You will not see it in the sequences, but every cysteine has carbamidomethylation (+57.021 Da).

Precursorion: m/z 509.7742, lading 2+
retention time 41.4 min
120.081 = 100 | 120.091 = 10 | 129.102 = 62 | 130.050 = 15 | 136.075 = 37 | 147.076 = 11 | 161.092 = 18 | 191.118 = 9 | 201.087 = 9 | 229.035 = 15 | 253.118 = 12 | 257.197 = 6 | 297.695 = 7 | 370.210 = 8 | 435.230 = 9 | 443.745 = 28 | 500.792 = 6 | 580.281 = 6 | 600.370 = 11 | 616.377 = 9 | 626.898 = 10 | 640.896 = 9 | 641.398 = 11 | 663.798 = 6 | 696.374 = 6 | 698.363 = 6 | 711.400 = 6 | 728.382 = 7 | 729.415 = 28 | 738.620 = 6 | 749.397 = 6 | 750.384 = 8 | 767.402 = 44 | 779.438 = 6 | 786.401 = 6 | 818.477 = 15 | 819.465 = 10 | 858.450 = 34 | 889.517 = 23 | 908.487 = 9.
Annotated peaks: y2 +AA (161.092) | b6 (600.370) | b7 +E (729.415) | b8 +E (858.450) | b7-H2O (711.400)
Match: KSLLSAEEAA, fairly high, 85%
Calculated mass: 1017.5342 Da | Precursor error: -0.4 ppm | Intensity explained: 15% | Bond coverage: 3 of 9 | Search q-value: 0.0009 | Source protein: Staphylococcal nuclease domain-containing protein 1 (SND1, Q7KZF4) | Residues: 641-650 | Protein's organism: Homo sapiens | Precursor neutral mass: 1017.534 Da

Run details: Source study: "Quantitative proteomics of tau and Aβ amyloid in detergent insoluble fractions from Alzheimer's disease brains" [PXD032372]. This one is from Homo sapiens. Proteins were proteolysed with Lys-N. These are HCD spectra acquired on Orbitrap Eclipse.